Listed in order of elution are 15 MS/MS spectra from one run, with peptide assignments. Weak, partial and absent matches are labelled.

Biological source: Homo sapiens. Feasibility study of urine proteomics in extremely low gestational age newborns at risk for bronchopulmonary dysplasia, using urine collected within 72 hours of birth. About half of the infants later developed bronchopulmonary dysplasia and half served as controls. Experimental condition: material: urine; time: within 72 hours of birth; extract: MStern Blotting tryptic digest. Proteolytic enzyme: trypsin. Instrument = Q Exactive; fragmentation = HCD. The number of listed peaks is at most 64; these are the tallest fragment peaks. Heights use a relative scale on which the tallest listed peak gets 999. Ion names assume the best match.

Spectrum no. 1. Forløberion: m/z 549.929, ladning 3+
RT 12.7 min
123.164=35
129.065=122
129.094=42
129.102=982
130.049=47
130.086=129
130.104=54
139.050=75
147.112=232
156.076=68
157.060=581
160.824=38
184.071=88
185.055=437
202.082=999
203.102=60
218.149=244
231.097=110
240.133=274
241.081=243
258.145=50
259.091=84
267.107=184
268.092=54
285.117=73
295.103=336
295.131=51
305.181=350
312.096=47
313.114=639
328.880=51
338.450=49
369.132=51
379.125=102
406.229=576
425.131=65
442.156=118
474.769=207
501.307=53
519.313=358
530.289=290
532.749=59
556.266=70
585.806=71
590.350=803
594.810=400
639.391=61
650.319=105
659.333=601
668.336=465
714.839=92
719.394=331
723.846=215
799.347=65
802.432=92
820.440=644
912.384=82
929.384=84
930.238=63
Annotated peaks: y1 +K 147.112; y2 +A 218.149; y3 +S 305.181; y4 +T 406.229; y5 +L 519.313; y6 +A 590.350; y7 +E 719.394; y8 +T 820.440; y9²⁺ +K 474.769; y12²⁺ +EEE 668.336; b2 +D[Dehydrated]S 185.055; b3 +Q 313.114; b4 +E 442.156; b8 929.384; y1-H2O 129.102; y1-NH3 130.086; y5-H2O 501.307; y8-H2O 802.432; y10-H2O²⁺ 530.289; y11-H2O²⁺ 594.810; y12-H2O²⁺ 659.333; y13-NH3²⁺ 723.846; b3-H2O 295.103; b4-NH3 425.131; a2 157.060; a3 285.117; int. TE-CO 203.102; int. TE 231.097; int. EK-H2O 240.133; int. EE-H2O 241.081; int. EK 258.145; int. EE 259.091; y1-H2O isotope 130.104
Leading candidate: D[Dehydrated]SQEEEKTEALTSAK
Posterior probability: 70%
Other possibilities: DSQEEE[Dehydrated]KTEALTSAK - 15%

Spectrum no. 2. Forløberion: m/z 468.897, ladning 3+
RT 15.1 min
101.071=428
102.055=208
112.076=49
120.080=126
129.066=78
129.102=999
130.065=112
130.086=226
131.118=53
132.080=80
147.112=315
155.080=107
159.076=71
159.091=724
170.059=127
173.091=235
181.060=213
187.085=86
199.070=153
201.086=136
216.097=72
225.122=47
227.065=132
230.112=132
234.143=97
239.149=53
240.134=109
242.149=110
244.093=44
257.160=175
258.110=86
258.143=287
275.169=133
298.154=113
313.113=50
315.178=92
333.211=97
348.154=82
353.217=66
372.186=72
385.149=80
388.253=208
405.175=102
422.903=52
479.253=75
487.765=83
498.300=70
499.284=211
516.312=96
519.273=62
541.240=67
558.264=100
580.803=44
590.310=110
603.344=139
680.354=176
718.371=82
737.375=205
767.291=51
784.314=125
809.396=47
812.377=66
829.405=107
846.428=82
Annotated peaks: y1 +K 147.112; y2 +Q 275.169; y3 +L 388.253; y4 +Q 516.312; y5 +S 603.344; y6 +D 718.371; y7 +Q 846.428; y8²⁺ +K 487.765; y9²⁺ +W 580.803; y1-H2O 129.102; y1-NH3 130.086; y2-H2O 257.160; y2-NH3 258.143; y4-H2O 498.300; y4-NH3 499.284; y7-NH3 829.405; y8-NH3²⁺ 479.253; b2-H2O 227.065; b4-H2O 541.240; a1 102.055; int. KQD 372.186; int. DWKQ 558.264; immonium Q 101.071; immonium W 159.091
Leading candidate: EDWKQDSQLQK
Posterior probability: 99%
Molecular formula: C60H93N17O22 | Source protein: Zinc-alpha-2-glycoprotein (AZGP1, P25311)

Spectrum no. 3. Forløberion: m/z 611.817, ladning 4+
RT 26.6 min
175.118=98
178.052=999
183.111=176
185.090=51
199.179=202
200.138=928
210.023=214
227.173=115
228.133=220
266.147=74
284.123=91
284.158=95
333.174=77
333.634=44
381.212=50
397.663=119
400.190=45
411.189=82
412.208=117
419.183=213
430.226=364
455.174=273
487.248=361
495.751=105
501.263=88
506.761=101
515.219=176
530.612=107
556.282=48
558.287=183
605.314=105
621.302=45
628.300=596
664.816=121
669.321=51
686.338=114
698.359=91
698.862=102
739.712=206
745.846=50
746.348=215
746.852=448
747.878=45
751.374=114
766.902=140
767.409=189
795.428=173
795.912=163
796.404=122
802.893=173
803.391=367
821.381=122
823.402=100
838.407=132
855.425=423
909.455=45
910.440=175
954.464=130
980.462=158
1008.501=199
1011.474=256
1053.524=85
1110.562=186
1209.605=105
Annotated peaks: y2 +E[Carbamidomethyl]K 333.174; y4 +PG 487.248; y5 +A 558.287; y6 +Q 686.338; y7 +H 823.402; y7²⁺ 412.208; y8 +S 910.440; y9 +T 1011.474; y10 +V 1110.562; y11 +V 1209.605; y11²⁺ 605.314; y13²⁺ +SV 698.359; y15²⁺ +PP 795.428; y15³⁺ 530.612; y20³⁺ 739.712; b2 +NI 228.133; b7 855.425; y6-NH3 669.321; b7-NH3 838.407; a2 200.138; int. PSV-H2O 266.147; int. PSV 284.158; int. PPSV 381.212; int. DRQ 400.190; int. DRQD 515.219; y13²⁺ isotope 698.862
Leading candidate: NILDRQDPPSVVVTSHQAPGE[Carbamidomethyl]K
Posterior probability: 65%

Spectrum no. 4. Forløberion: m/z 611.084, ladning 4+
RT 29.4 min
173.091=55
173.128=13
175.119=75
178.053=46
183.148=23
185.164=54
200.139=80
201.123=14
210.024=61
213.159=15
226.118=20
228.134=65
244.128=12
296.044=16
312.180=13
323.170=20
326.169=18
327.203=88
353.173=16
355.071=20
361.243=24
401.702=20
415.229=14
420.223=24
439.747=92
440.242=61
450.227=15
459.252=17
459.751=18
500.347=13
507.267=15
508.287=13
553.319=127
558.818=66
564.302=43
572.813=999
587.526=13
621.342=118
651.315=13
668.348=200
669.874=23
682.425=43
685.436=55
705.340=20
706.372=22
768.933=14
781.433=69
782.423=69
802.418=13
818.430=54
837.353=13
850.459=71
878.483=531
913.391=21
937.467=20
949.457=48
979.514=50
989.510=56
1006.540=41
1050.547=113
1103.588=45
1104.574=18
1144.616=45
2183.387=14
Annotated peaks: y1 +R 175.119; y2 +H 312.180; y3 +Q 440.242; y4 +L 553.319; y5 +D 668.348; y6 +L 781.433; y7 +P 878.483; y7²⁺ 439.747; y8 +Q 1006.540; y9 +P 1103.588; b2 +NL 228.134; b3 +V 327.203; b11 1144.616; b11²⁺ 572.813; b12²⁺ +P 621.342; b13²⁺ +P 669.874; b15²⁺ +PQ 782.423; y5-NH3 651.315; y5-NH3²⁺ 326.169; y8-NH3 989.510; b11-NH3²⁺ 564.302; a2 200.139; int. LV-CO 185.164; int. LV 213.159; int. PQ 226.118; int. PPQ 323.170; int. PPPQ 420.223
Leading candidate: NLVLHS[Formyl]ARPGAPPPQPLDLQHR
Posterior probability: 80%

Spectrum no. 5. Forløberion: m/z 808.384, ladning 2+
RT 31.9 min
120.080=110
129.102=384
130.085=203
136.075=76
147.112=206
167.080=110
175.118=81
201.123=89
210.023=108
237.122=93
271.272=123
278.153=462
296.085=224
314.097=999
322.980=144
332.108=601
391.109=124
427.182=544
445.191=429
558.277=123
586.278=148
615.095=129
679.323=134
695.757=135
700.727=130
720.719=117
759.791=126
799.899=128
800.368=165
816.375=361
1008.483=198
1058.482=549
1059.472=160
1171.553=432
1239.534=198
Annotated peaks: y1 +K 147.112; y2 +M 278.153; y6 679.323; y7 +H 816.375; y9 +NQ 1058.482; y10 +L 1171.553; y10²⁺ 586.278; b3 +[Formyl]-ESS 332.108; b4 +L 445.191; b5 +L 558.277; b7 +NQ 800.368; b9 +HA 1008.483; b11 +C[Carbamidomethyl]A 1239.534; y1-H2O 129.102; y1-NH3 130.085; b3-H2O 314.097; b4-H2O 427.182; int. SL 201.123
Leading candidate: [Formyl]-ESSLLNQHAC[Carbamidomethyl]AVMK
Posterior probability: 90%
Molecular formula: C66H110N20O23S2 | Source protein: Alpha-fetoprotein (AFP, P02771)

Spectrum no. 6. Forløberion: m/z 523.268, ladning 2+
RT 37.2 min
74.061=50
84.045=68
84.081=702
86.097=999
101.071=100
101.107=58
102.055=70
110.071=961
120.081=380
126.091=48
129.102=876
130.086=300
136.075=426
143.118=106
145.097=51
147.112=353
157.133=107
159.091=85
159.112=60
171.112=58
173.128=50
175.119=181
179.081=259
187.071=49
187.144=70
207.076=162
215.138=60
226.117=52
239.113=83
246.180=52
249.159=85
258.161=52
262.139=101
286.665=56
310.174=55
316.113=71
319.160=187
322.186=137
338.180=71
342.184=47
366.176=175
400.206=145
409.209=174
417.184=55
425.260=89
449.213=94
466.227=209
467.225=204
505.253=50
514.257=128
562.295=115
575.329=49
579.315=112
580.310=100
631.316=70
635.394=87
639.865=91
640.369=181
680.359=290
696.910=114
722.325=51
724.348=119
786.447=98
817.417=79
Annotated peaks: y1 +K 147.112; y2 +D 262.139; y3 +G 319.160; y4 +F 466.227; y5 +L 579.315; y6 +T 680.359; y7 +H 817.417; y7²⁺ 409.209; b3 +[Formyl]-SLH 366.176; b4 +T 467.225; b5 +L 580.310; y1-H2O 129.102; y1-NH3 130.086; y7-H2O²⁺ 400.206; b4-H2O 449.213; b5-H2O 562.295; a3 338.180; int. TL-CO 187.144; int. TL 215.138; int. HT 239.113; immonium T 74.061; immonium K-NH3 84.081; immonium L/I 86.097; immonium K 101.107; immonium H 110.071; immonium F 120.081
Leading candidate: [Formyl]-SLHTLFGDK
Posterior probability: 80%
Other possibilities: S[Formyl]LHTLFGDK - 10%
Source protein: Albumin (ALB, P02768)

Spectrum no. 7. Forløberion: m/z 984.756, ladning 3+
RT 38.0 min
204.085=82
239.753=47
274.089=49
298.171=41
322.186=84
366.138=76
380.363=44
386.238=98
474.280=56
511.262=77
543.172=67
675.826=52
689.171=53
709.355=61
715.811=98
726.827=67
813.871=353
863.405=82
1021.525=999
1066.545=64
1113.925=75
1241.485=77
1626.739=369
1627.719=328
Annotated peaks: y4 386.238; y7 +GHE 709.355; y14²⁺ 715.811; y16 +PV 1626.739; y16²⁺ 813.871; y17²⁺ +V 863.405
Leading candidate: LYC[Carbamidomethyl]N[Deamidated]GDGEWMVPVGAC[Carbamidomethyl]TC[Carbamidomethyl]ATGHEPAAK
Posterior probability: 35%
Other possibilities: LYC[Carbamidomethyl]NGDGEWMVPVGAC[Carbamidomethyl]TC[Carbamidomethyl]ATGHEPAAK selected as M+1 - 25%

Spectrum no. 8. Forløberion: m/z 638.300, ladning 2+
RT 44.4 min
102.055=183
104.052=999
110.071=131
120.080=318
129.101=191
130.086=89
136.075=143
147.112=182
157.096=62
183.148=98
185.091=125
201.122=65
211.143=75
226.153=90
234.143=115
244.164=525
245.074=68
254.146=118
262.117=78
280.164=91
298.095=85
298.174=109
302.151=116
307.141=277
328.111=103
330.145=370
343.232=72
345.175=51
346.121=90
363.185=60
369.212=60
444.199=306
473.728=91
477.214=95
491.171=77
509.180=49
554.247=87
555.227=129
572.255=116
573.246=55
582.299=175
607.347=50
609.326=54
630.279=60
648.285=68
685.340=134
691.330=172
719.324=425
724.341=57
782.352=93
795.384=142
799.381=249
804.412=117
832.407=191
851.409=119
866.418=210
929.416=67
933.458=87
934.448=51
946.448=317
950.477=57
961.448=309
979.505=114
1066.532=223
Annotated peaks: y1 +K 147.112; y2 +C[Carbamidomethyl] 307.141; y3 +H 444.199; y4 +Q 572.255; y5 +I 685.340; y6 +N 799.381; y7 +F 946.448; y7²⁺ 473.728; b3 +[Formyl]-LGM 330.145; b4 +F 477.214; y1-H2O 129.101; y1-NH3 130.086; y4-H2O 554.247; y4-NH3 555.227; y6-NH3 782.352; y7-NH3 929.416; b5-H2O 573.246; a3 302.151; int. FN 262.117; int. HC[Carbamidomethyl] 298.095; immonium M 104.052; immonium H 110.071; immonium F 120.080
Leading candidate: [Formyl]-LGMFNIQHC[Carbamidomethyl]K
Posterior probability: 90%
Molecular formula: C55H86N16O15S2 | Source protein: Alpha-1-antitrypsin (SERPINA1, P01009)

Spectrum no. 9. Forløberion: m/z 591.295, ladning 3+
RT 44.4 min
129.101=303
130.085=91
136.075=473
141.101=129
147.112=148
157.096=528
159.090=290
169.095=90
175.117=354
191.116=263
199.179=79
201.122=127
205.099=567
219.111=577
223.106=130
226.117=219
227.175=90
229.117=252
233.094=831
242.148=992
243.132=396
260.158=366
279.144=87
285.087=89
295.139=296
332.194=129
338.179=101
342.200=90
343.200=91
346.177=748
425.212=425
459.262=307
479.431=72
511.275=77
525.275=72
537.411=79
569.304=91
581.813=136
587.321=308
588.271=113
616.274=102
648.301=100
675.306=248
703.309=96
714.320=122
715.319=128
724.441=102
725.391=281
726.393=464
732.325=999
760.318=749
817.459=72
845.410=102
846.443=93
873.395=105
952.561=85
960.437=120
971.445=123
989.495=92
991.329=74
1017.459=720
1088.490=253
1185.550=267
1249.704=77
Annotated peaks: y1 +R 175.117; y2 +Y 338.179; y3 +S 425.212; y4 +Y 588.271; y5 +S 675.306; y6 +G 732.325; y7 +L 845.410; y8 +S[Formyl] 960.437; y9 +G 1017.459; y10 +A 1088.490; y11 +P 1185.550; b2 +TM 233.094; b3 +L 346.177; b4 +L 459.262; b5 +Q 587.321; y6-H2O 714.320; y12-H2O²⁺ 648.301; b5-H2O 569.304; a2 205.099; int. PA-CO 141.101; int. PA 169.095; int. LL-CO 199.179; int. S[Formyl]L-CO 201.122; int. QP 226.117; int. LL 227.175; int. S[Formyl]L 229.117; int. LQ 242.148; immonium Y 136.075
Leading candidate: TMLLQPAGS[Formyl]LGSYSYR
Posterior probability: 90%
Molecular formula: C78H122N20O25S | Source protein: Prostaglandin-H2 D-isomerase (PTGDS, P41222)

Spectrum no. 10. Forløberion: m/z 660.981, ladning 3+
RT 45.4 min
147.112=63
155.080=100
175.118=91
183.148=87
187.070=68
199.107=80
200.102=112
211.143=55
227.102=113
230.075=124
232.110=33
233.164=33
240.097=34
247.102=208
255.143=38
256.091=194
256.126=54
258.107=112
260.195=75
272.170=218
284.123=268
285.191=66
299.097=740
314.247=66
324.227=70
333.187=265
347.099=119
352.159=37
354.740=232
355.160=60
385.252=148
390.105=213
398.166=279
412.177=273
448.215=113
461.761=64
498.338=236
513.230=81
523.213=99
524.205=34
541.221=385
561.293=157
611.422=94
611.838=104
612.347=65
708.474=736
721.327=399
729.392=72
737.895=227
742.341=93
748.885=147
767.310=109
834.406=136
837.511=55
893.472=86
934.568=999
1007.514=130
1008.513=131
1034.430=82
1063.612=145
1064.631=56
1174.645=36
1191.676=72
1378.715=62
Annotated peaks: y1 +R 175.118; y3 +GT 333.187; y4 +D 448.215; y5 +L 561.293; y6 +C[Carbamidomethyl] 721.327; y7 +L 834.406; b2 +[Formyl]-NL 256.126; b6 742.341; b8 +YE 1034.430; b3-H2O 352.159
Leading candidate: [Formyl]-NLNEKDYELLC[Carbamidomethyl]LDGTR
Posterior probability: 40%

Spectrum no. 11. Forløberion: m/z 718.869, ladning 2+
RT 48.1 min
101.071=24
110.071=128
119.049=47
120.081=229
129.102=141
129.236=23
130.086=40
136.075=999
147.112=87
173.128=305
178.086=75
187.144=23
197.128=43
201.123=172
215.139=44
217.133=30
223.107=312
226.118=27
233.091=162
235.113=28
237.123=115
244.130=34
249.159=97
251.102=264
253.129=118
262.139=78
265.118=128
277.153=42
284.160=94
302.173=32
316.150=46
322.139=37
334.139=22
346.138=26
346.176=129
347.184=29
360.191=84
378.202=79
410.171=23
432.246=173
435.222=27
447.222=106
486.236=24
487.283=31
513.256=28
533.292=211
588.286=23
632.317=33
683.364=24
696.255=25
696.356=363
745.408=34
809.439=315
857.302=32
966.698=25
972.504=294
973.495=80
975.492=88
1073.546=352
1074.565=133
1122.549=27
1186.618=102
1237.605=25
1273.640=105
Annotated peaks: y1 +K 147.112; y2 +S[Formyl] 262.139; y4 +GL 432.246; y5 +T 533.292; y6 +Y 696.356; y7 +I 809.439; y8 +Y 972.504; y9 +T 1073.546; b2 +YS 251.102; y1-H2O 129.102; y1-NH3 130.086; y2-H2O 244.130; b2-H2O 233.091; b3-H2O 346.176; b4-H2O 447.222; a2 223.107; int. SL-CO 173.128; int. LT-CO 187.144; int. LT-H2O 197.128; int. SL 201.123; int. LT 215.139; int. TY-CO 237.123; int. YI-CO 249.159; int. TY 265.118; int. YI 277.153; int. SLT-H2O 284.160; int. SLT 302.173; int. YTG 322.139; int. LTY-H2O 360.191; int. LTY 378.202; int. IYTG 435.222; immonium Y 136.075
Leading candidate: YSLTYIYTGLS[Formyl]K
Posterior probability: 90%
Molecular formula: C68H101N13O21 | Source protein: Zinc-alpha-2-glycoprotein (AZGP1, P25311)

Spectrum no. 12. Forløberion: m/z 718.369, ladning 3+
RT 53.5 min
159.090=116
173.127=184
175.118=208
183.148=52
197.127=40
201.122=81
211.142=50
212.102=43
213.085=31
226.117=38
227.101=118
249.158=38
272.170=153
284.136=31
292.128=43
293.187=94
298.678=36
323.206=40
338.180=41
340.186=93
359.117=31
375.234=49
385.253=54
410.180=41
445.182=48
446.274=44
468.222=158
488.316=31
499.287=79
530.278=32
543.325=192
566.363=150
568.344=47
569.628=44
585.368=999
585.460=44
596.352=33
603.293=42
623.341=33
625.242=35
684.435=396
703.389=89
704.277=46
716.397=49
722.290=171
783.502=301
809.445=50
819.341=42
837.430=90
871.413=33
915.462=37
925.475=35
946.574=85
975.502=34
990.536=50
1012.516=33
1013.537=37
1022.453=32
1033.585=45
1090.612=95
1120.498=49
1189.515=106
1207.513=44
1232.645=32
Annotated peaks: y1 +R 175.118; y3 +TV 375.234; y4 +I 488.316; y5 +P 585.368; y5²⁺ 293.187; y6 +V 684.435; y7 +V 783.502; y8 +Y 946.574; y9 +S 1033.585; y10 +G 1090.612; y13²⁺ +PPF 716.397; b2 +LS 201.122; b6 722.290; b7 +P 819.341; b10 +PFG 1120.498; b11 +S 1207.513; y5-NH3 568.344; b6-H2O 704.277; b11-H2O 1189.515; a2 173.127; int. PI-CO 183.148; int. VP 197.127; int. PI 211.142; int. DP 213.085; int. YQ 292.128; int. QN[Deamidated]D 359.117
Leading candidate: LSYQN[Deamidated]DPPFGSYVVPITVR
Posterior probability: 60%
Other possibilities: LSYQ[Deamidated]NDPPFGSYVVPITVR - 35%
Source protein: Desmocollin-2 (DSC2, Q02487)

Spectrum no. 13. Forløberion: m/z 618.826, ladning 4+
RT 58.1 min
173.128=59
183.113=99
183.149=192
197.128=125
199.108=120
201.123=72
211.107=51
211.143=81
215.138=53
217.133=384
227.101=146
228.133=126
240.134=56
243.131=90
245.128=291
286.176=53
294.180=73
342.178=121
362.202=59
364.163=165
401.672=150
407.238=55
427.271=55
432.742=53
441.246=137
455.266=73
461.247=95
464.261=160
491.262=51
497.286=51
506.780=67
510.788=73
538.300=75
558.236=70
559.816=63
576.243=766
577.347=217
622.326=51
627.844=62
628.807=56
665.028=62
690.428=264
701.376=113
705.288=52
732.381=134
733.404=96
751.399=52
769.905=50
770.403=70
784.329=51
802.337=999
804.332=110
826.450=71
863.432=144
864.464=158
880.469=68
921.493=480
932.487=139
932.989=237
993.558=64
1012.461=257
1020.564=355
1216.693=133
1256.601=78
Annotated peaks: nothing assigned
Leading candidate: no reliable match

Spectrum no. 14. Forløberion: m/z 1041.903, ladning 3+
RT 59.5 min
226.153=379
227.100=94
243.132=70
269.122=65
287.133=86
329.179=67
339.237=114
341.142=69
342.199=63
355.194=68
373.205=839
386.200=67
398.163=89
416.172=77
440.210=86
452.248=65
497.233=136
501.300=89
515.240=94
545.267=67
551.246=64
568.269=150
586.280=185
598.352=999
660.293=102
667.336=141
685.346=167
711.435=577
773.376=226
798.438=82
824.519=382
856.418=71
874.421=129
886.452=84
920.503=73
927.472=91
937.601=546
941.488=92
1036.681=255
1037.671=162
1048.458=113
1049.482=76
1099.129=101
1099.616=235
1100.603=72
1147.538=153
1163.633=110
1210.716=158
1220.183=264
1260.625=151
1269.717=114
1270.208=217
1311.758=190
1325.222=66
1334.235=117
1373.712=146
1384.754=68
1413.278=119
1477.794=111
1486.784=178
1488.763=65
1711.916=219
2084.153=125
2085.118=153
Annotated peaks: nothing assigned
Leading candidate: none found

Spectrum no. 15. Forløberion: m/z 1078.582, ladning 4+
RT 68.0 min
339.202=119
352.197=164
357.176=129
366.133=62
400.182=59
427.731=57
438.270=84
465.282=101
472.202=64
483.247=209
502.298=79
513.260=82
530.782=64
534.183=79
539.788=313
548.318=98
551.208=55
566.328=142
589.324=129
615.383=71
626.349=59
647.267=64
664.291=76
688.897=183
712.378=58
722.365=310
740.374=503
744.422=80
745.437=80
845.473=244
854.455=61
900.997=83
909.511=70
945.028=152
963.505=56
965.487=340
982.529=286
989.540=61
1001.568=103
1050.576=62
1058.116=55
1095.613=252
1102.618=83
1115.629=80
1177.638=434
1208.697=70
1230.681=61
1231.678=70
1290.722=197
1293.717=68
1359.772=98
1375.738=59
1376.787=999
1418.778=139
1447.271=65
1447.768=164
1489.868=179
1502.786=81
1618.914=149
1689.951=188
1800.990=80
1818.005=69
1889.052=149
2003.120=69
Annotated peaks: nothing assigned
Leading candidate: unknown